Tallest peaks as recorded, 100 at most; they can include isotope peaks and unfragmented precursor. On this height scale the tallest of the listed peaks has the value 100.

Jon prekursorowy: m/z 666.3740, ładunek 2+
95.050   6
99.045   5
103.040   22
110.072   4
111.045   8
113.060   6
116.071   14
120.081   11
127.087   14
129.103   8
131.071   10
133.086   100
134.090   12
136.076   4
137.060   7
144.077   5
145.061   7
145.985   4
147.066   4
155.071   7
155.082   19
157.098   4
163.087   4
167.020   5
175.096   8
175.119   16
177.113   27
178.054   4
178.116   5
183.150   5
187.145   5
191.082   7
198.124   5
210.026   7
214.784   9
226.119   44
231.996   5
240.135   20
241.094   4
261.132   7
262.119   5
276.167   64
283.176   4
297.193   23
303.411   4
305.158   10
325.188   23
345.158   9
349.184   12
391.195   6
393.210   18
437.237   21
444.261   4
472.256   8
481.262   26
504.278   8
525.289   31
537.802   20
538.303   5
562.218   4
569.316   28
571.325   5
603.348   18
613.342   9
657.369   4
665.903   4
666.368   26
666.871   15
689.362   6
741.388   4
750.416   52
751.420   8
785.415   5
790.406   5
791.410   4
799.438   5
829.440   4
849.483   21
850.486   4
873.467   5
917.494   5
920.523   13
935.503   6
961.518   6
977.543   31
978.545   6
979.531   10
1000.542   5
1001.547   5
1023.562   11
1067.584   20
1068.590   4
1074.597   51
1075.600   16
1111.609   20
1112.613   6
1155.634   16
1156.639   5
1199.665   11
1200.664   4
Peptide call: [+43.0058]-TLPGAVFVLDTR 90%
Modified residues: carbamylation on the N-terminus | Formula: C60H98N16O18 | Monoisotopic mass: 1330.7245 Da | Explained intensity: 40% | Cleavages seen: 11 of 11 | Source protein: Small ribosomal subunit protein uS2 (rpsB, A0A0S4KY60) | Protein's organism: Candidatus Nitrospira | Measured neutral mass: 1330.733 Da | Order taken from the database: none
Peak annotations:
immonium F 120.081
b1 145.061
y1 175.119
int. PGA 226.119
b2-H2O 240.135
y2 276.167
int. PGAV 325.188
y3 391.195
int. PGAVF 472.256
y4 504.278
y10++ 537.802
y10++ isotope 538.303
int. PGAVFV 571.325
y5 603.348
parent-H2O++ 657.369
parent++ 666.368
parent++ isotope 666.871
y6 750.416
y6 isotope 751.420
y7 849.483
y7 isotope 850.486
y8 920.523
y9 977.543
y9 isotope 978.545
y10 1074.597
y10 isotope 1075.600

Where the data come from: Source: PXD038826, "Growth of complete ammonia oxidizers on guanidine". Species of origin: Candidatus Nitrospira inopinata. Enzyme used for proteolysis: trypsin. Acquired on Q Exactive HF with HCD.